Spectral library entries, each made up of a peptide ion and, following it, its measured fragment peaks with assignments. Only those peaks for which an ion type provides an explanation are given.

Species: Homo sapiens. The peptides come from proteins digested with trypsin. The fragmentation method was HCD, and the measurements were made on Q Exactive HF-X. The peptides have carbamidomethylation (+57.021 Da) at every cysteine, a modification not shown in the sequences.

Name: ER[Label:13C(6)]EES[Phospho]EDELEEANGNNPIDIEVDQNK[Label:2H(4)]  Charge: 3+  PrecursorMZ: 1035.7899
243.1351, 6 internal-EL
259.0932, 9 internal-EE
265.1817, 12 y2
326.1717, 15 internal-PID
376.2145, 7 y3-NH3
393.2407, 10 y3
508.2679, 34 y4
550.2599, 8 b4
568.2990, 6 internal-PIDIE
587.8181, 22 y10 2+
607.3344, 27 y5
619.2834, 6 b5-H3PO4
682.2894, 7 b11-H3PO4 2+
718.3633, 6 y6-H2O
736.3793, 47 y6
748.3240, 7 b6-H3PO4
849.4656, 25 y7
863.3505, 9 b7-H3PO4
943.3256, 7 b7-H2O
961.3226, 9 b7
964.4898, 62 y8
992.3905, 17 b8-H3PO4
1072.3601, 14 b8-H2O
1077.5815, 14 y9
1090.3618, 23 b8
1105.4819, 14 b9-H3PO4
1174.6305, 100 y10
1185.4448, 16 b9-H2O
1203.4567, 21 b9
1234.5194, 17 b10-H3PO4
1288.6897, 15 y11
1314.4729, 11 b10-H2O
1332.4999, 18 b10
1363.5626, 15 b11-H3PO4
1402.6953, 6 y12
1434.5953, 11 b12-H3PO4
1443.5104, 10 b11-H2O
1459.7344, 12 y13
1461.5278, 12 b11
1514.5656, 9 b12-H2O
1532.5946, 10 b12
1556.7208, 6 y14-NH3
1573.7880, 10 y14
1817.7030, 8 b15
1833.7523, 7 b16-H3PO4
1931.7183, 6 b16
Assignment confidence: 0.99